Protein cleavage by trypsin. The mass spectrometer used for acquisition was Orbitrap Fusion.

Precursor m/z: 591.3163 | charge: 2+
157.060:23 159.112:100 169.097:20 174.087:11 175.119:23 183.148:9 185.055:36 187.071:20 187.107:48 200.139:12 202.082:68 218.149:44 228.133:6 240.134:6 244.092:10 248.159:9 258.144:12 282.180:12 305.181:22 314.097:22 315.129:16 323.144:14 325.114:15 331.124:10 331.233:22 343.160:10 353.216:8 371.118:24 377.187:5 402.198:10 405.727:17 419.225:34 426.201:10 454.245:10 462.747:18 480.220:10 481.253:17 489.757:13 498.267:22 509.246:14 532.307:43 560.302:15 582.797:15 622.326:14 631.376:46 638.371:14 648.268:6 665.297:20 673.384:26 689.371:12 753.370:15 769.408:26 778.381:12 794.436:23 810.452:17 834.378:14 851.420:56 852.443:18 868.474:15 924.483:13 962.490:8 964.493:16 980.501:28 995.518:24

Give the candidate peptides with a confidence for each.
SVANHLNDIAK
How sure: 99%

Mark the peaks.
  159.112 a2
  169.097 b2-H2O
  187.107 b2
  200.139 y2-H2O
  218.149 y2
  240.134 b3-H2O
  258.144 b3
  323.144 internal ANH
  331.233 y3
  343.160 internal LND
  405.727 y7++
  426.201 b8++
  462.747 y8++
  480.220 internal HLND
  481.253 a5
  489.757 y9-NH3++
  498.267 y9++
  509.246 b5
  560.302 y5
  582.797 precursor-NH3++
  622.326 b6
  673.384 y6
  810.452 y7
  834.378 b8-NH3
  924.483 y8
  964.493 b9
  995.518 y9
Likely co-fragmented peptide: SNEGYVLNGTK, 2+, precursor 591.29. Ions: b2 202.082, y2 248.159, y3 305.181, b3 331.124, y4 419.225, y5 532.307, y6 631.376, y7 794.436, y9 980.501